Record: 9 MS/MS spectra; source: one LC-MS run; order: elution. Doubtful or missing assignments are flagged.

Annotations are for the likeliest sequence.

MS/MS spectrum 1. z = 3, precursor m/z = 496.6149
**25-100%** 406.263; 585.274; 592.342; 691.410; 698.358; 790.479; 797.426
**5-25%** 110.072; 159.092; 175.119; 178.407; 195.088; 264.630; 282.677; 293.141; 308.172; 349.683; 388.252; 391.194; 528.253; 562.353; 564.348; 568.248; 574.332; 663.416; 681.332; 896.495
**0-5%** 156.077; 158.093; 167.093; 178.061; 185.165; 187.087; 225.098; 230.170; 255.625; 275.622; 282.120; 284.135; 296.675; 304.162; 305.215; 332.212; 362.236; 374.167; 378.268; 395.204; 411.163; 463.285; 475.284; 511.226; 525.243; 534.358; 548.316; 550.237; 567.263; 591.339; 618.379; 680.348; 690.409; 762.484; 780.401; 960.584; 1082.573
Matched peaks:
m/z 175.12: y1+ +R
m/z 304.16: y2+ +E
m/z 391.19: y3+ +S
m/z 528.25: y4+ +H
m/z 264.63: y4++
m/z 585.27: y5+ +G
m/z 293.14: y5++
m/z 698.36: y6+ +L
m/z 349.68: y6++
m/z 797.43: y7+ +V
m/z 896.50: y8+ +V
m/z 1082.57: y9+ +W
m/z 406.26: b1+ +[TMTpro]-T
m/z 592.34: b2+ +W
m/z 691.41: b3+ +V
m/z 790.48: b4+ +V
m/z 960.58: b6+ +LG
m/z 158.09: y1-NH3+
m/z 374.17: y3-NH3+
m/z 511.23: y4-NH3+
m/z 255.63: y4-H2O++
m/z 567.26: y5-H2O+
m/z 568.25: y5-NH3+
m/z 284.14: y5-H2O++
m/z 680.35: y6-H2O+
m/z 681.33: y6-NH3+
m/z 780.40: y7-NH3+
m/z 574.33: b2-H2O+
m/z 378.27: a1+
m/z 564.35: a2+
m/z 663.42: a3+
m/z 762.48: a4+
m/z 167.09: int(GH-CO)
m/z 195.09: int(GH)
m/z 225.10: int(HS)
m/z 282.12: int(GHS)
m/z 308.17: int(LGH)
m/z 395.20: int(LGHS)
m/z 411.16: int(GHSE)
m/z 110.07: immonium H
m/z 159.09: immonium W
m/z 305.22: cleaved tag
Suggested sequence: [TMTpro]-TWVVLGHSER, probability 99%

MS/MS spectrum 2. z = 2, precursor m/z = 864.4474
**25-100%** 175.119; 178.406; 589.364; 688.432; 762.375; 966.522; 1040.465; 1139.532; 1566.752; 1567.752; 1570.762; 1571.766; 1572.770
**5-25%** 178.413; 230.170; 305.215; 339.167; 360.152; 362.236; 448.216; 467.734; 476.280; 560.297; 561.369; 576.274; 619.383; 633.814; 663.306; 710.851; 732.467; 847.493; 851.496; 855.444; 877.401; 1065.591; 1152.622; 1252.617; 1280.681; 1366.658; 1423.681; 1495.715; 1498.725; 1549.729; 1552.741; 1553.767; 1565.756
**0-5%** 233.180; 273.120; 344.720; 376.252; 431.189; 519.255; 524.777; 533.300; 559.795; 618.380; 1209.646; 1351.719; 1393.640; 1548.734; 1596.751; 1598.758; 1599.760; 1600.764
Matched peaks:
m/z 175.12: y1+ +R
m/z 448.22: y4+ +ASD
m/z 519.26: y5+ +A
m/z 576.27: y6+ +G
m/z 663.31: y7+ +S
m/z 762.38: y8+ +V
m/z 877.40: y9+ +D
m/z 1040.47: y10+ +Y
m/z 1139.53: y11+ +V
m/z 1252.62: y12+ +I
m/z 1366.66: y13+ +N
m/z 362.24: b1+ +[TMTpro]-G
m/z 476.28: b2+ +N
m/z 589.36: b3+ +I
m/z 688.43: b4+ +V
m/z 851.50: b5+ +Y
m/z 966.52: b6+ +D
m/z 1065.59: b7+ +V
m/z 1152.62: b8+ +S
m/z 1209.65: b9+ +G
m/z 1280.68: b10+ +A
m/z 1351.72: b11+ +A
m/z 1553.77: b13+ +SD
m/z 273.12: y2-NH3+
m/z 360.15: y3-NH3+
m/z 431.19: y4-NH3+
m/z 561.37: a3+
m/z 855.44: precursor-H2O++
m/z 305.22: cleaved tag
Suggested sequence: [TMTpro]-GNIVYDVSGAASDR, probability 99%

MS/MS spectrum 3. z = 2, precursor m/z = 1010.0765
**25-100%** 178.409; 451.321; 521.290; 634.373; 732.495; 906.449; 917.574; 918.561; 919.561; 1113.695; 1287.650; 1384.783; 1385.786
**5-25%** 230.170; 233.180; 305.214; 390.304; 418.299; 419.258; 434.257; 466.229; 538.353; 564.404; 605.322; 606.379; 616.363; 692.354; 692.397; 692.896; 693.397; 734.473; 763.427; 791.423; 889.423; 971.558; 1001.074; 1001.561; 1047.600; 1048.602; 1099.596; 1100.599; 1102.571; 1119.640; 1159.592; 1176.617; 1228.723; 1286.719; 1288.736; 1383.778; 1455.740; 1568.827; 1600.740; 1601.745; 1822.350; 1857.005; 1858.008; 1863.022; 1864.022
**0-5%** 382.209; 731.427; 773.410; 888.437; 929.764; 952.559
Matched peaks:
m/z 451.32: y1+ +K[TMTpro]
m/z 564.40: y2+ +L
m/z 732.50: y4+ +PA
m/z 917.57: y6+ +GQ
m/z 1113.70: y8+ +PV
m/z 1228.72: y9+ +D
m/z 419.26: b1+ +[TMTpro]-N
m/z 605.32: b3+ +GE
m/z 692.35: b4+ +S
m/z 791.42: b5+ +V
m/z 906.45: b6+ +D
m/z 1102.57: b8+ +PV
m/z 1159.59: b9+ +G
m/z 1287.65: b10+ +Q
m/z 1455.74: b12+ +PA
m/z 1568.83: b13+ +L
m/z 763.43: y12-H2O++
m/z 773.41: b5-H2O+
m/z 888.44: b6-H2O+
m/z 889.42: b6-NH3+
m/z 1001.07: precursor-H2O++
m/z 1001.56: precursor-NH3++
m/z 382.21: int(PVGQ)
m/z 305.21: cleaved tag
Suggested sequence: [TMTpro]-NGESVDPVGQPALK[TMTpro], probability 99%

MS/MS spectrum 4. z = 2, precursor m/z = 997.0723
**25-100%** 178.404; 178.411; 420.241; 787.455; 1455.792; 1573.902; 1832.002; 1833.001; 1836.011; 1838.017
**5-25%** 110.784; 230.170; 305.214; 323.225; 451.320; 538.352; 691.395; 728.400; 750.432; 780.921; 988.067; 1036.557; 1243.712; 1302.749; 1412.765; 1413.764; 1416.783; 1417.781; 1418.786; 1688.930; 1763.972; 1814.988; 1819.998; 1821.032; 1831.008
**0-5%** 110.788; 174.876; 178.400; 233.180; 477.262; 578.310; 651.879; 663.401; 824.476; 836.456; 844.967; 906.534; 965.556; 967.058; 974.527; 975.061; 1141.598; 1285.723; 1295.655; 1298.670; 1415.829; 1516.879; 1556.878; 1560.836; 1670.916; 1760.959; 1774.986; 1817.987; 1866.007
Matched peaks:
m/z 451.32: y1+ +K[TMTpro]
m/z 538.35: y2+ +S
m/z 750.43: y4+ +PD
m/z 906.53: y5+ +R
m/z 1302.75: y8+ +PWL
m/z 651.88: y8++
m/z 1415.83: y9+ +L
m/z 1516.88: y10+ +T
m/z 1573.90: y11+ +G
m/z 787.46: y11++
m/z 420.24: b1+ +[TMTpro]-N[Deamidated]
m/z 477.26: b2+ +G
m/z 578.31: b3+ +T
m/z 691.40: b4+ +L
m/z 974.53: b6+ +PW
m/z 1243.71: b8+ +LR
m/z 1455.79: b10+ +PD
m/z 728.40: b10++
m/z 1285.72: y8-NH3+
m/z 1556.88: y11-NH3+
m/z 663.40: a4+
m/z 988.07: precursor-H2O++
m/z 305.21: cleaved tag
Suggested sequence: [TMTpro]-N[Deamidated]GTLPWLRPDSK[TMTpro], probability 99%

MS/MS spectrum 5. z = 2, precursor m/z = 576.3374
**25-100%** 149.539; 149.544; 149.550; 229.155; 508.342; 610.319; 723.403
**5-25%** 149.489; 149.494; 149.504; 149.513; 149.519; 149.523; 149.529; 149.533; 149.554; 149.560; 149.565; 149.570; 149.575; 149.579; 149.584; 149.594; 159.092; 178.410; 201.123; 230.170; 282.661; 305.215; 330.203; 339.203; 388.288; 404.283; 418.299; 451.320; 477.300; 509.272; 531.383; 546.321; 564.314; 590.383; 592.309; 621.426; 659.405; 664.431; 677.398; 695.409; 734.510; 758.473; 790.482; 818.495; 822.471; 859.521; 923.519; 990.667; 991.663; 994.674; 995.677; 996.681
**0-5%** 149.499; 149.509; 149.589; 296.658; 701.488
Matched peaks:
m/z 229.16: y2+ +PL
m/z 330.20: y3+ +T
m/z 509.27: b2+ +[TMTpro]-GM[Oxidation]
m/z 610.32: b3+ +T
m/z 723.40: b4+ +L
m/z 822.47: b5+ +V
m/z 923.52: b6+ +T
m/z 546.32: b3-CH4SO+
m/z 592.31: b3-H2O+
m/z 659.41: b4-CH4SO+
m/z 758.47: b5-CH4SO+
m/z 859.52: b6-CH4SO+
m/z 695.41: a4+
m/z 305.22: cleaved tag
Suggested sequence: [TMTpro]-GM[Oxidation]TLVTPL, probability 98%

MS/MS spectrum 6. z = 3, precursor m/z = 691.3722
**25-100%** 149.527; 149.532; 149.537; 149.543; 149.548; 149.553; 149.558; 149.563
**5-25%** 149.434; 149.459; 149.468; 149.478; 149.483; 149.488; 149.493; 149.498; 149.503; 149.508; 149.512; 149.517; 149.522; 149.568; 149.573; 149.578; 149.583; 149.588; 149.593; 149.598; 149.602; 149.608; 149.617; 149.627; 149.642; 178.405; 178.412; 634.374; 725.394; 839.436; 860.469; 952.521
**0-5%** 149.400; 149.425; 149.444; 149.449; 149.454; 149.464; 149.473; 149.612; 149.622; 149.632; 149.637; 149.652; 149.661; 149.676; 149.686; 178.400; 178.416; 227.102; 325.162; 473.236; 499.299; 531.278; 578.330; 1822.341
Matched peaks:
m/z 499.30: y4+
m/z 725.39: y6+ +PE
m/z 839.44: y7+ +N
m/z 952.52: y8+ +L
m/z 634.37: b3+ +[TMTpro]-TLD
m/z 860.47: b5+ +PE
Suggested sequence: [TMTpro]-TLDPELM[Oxidation]LNPENLPR, probability 80%

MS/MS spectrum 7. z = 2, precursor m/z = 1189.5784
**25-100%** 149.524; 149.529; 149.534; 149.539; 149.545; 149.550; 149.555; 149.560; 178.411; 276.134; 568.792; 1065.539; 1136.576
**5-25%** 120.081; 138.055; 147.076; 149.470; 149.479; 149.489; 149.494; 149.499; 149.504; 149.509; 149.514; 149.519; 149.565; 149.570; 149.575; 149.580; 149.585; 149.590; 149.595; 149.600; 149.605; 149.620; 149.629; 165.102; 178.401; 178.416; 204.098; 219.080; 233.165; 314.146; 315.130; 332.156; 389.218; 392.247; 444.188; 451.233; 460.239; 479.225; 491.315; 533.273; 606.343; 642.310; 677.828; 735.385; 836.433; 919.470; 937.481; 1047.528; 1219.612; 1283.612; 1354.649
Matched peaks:
m/z 147.08: y1+ +Q
m/z 204.10: y2+ +G
m/z 332.16: y3+ +Q
m/z 479.23: y4+ +F
m/z 392.25: b1+ +[TMTpro]-S
m/z 491.32: b2+ +V
m/z 606.34: b3+ +D
m/z 735.39: b4+ +E
m/z 836.43: b5+ +T
m/z 937.48: b6+ +T
m/z 1065.54: b7+ +Q
m/z 1136.58: b8+ +A
m/z 1283.61: b9+ +M[Oxidation]
m/z 1354.65: b10+ +A
m/z 314.15: y3-H2O+
m/z 315.13: y3-NH3+
m/z 919.47: b6-H2O+
m/z 1047.53: b7-H2O+
m/z 1219.61: b9-CH4SO+
m/z 389.22: int(IFQ)
m/z 120.08: immonium F
Suggested sequence: [TMTpro]-SVDETTQAM[Oxidation]AFDGIIFQGQ, probability 99%

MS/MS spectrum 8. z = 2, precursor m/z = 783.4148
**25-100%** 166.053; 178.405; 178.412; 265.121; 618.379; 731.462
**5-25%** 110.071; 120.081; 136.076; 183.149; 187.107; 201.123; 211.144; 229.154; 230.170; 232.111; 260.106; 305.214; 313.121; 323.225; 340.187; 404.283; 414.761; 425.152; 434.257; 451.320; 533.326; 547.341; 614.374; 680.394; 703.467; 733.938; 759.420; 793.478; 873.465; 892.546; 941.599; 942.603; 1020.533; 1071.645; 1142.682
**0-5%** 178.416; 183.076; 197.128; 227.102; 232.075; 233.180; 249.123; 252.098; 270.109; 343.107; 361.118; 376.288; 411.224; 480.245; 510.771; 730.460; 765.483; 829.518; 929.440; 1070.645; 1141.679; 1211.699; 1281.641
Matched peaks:
m/z 166.05: y1+ +M[Oxidation]
m/z 265.12: y2+ +V
m/z 425.15: y3+ +C[Carbamidomethyl]
m/z 434.26: b1+ +[TMTpro]-E
m/z 547.34: b2+ +I
m/z 618.38: b3+ +A
m/z 731.46: b4+ +L
m/z 941.60: b6+ +PI
m/z 1070.65: b7+ +E
m/z 1141.68: b8+ +A
m/z 201.12: y2-CH4SO+
m/z 703.47: a4+
m/z 340.19: int(PIE)
m/z 343.11: int(EAC[Carbamidomethyl]-H2O)
m/z 361.12: int(EAC[Carbamidomethyl])
m/z 411.22: int(PIEA)
m/z 305.21: cleaved tag
Suggested sequence: [TMTpro]-EIALPIEAC[Carbamidomethyl]VM[Oxidation], probability 99%

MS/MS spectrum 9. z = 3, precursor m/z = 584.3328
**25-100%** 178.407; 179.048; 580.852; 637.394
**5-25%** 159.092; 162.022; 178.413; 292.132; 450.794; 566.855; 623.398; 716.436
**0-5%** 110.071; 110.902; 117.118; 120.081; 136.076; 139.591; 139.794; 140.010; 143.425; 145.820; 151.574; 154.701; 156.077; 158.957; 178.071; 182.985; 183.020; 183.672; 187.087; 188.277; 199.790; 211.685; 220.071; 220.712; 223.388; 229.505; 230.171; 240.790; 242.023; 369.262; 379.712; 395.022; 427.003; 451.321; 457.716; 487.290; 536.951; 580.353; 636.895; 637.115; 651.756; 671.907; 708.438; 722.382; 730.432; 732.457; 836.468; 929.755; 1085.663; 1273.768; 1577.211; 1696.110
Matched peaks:
m/z 179.05: y1+ +C[Carbamidomethyl]
m/z 292.13: y2+ +L
m/z 369.26: b1++ +[TMTpro]-K[TMTpro]
m/z 450.79: b2++ +Y
m/z 580.85: b4++ +PY
m/z 1273.77: b5+ +L
m/z 637.39: b5++
m/z 730.43: b6++ +W
m/z 136.08: immonium Y
m/z 159.09: immonium W
Suggested sequence: [TMTpro]-K[TMTpro]YPYLWLC[Carbamidomethyl], probability 99%

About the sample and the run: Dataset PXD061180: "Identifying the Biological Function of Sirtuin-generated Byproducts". Sampled organism(s): Homo sapiens. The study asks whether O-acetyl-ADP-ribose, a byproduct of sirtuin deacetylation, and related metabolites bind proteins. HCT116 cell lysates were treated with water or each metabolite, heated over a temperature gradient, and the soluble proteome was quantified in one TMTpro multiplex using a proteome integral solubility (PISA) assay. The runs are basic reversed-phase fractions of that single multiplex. Experimental condition: strain: HCT116; material: cell lysate; extract: soluble fraction after 48-58 °C heat gradient; multiplexed treatments: water control, O-acetyl-ADP-ribose, ADP-ribose, nicotinamide, NAD, AMP (1 mM each). Enzyme: trypsin. The spectra come from Orbitrap Fusion Lumos, and fragmentation was by HCD.